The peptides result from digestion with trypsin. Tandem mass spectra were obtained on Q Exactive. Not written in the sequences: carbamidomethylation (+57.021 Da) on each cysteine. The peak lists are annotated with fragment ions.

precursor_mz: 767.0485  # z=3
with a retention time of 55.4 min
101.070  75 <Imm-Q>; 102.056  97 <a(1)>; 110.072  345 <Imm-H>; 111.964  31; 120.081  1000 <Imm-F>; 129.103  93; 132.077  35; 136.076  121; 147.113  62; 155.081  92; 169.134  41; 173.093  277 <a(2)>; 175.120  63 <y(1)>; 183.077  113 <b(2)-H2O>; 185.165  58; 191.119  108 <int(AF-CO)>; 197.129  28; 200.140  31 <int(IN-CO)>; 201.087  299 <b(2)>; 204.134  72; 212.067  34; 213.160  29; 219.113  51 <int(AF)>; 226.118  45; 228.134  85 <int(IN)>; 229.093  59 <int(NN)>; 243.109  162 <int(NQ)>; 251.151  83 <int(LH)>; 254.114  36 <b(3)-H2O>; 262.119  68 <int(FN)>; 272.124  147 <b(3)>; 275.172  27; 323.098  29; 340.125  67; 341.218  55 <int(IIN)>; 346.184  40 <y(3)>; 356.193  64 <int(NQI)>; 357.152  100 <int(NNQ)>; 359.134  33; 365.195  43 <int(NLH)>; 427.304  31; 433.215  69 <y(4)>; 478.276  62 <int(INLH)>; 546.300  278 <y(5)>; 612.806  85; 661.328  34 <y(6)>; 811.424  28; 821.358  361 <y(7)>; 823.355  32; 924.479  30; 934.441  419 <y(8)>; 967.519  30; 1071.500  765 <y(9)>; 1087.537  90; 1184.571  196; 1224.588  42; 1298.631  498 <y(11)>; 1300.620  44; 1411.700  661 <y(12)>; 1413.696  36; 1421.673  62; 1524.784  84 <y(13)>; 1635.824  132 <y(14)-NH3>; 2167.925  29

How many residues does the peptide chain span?
20 residues.

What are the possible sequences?
EAAFNNQIINLHLCDLSGNR
How sure: very high